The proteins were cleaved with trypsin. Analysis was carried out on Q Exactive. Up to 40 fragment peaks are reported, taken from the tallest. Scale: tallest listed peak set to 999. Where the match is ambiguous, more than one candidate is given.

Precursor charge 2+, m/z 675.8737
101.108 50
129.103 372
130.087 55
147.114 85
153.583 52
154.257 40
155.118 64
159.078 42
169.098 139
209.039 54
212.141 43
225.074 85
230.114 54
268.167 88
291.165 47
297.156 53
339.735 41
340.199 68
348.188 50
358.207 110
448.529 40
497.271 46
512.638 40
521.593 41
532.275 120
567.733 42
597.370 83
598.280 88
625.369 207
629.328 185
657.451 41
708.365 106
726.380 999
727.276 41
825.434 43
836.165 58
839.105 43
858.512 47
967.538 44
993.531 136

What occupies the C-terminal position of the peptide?
Lysine, i.e. K.

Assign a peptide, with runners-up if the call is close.
KTGAPAVPPPSGSGK
Estimated confidence: 0.99

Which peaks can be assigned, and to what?
101.108: a1 | 129.103: y1-H2O | 130.087: y1-NH3 | 147.114: y1 | 159.078: TG internal | 169.098: AP internal | 212.141: b2-H2O | 230.114: TGA internal | 268.167: PAV internal | 291.165: y3 | 297.156: GAPA internal | 340.199: b4-H2O | 348.188: y4 | 358.207: b4 | 497.271: y11++ | 532.275: y6 | 597.370: a7 | 625.369: b7 | 629.328: y7 | 708.365: y8-H2O | 726.380: y8 | 825.434: y9 | 993.531: y11

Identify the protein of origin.
Large ribosomal subunit protein bL17 (rplQ, A0A0K2GAN0), residues 126 to 140.

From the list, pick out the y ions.
y1, y3, y4, y6, y7, y8, y9 and y11.